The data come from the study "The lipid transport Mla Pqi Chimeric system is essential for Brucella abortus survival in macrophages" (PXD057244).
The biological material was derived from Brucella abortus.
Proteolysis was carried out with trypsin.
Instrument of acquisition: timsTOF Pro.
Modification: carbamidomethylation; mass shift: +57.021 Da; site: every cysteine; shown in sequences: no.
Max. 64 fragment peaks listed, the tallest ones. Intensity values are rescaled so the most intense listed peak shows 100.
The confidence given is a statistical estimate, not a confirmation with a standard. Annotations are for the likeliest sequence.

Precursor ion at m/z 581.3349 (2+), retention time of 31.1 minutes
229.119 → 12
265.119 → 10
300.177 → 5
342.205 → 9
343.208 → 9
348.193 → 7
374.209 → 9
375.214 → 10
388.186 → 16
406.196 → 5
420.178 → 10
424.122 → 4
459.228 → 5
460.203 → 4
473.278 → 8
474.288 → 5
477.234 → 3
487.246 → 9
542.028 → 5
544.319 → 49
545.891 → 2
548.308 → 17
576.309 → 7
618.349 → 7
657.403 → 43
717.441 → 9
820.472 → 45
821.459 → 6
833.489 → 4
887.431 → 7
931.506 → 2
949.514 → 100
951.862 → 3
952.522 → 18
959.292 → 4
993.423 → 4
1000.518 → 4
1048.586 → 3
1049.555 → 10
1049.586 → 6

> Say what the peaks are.
374.21 -> y3; 473.28 -> y4; 544.32 -> y5; 657.40 -> y6; 820.47 -> y7; 949.51 -> y8; 1048.59 -> y9; 342.21 -> b3; 618.35 -> b5; 931.51 -> y8-H2O; 487.25 -> b4-H2O; 229.12 -> internal VE; 348.19 -> internal YLA; 388.19 -> internal EYL-H2O; 406.20 -> internal EYL; 477.23 -> internal EYLA

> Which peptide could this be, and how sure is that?
IVEYLAVQAR - 99%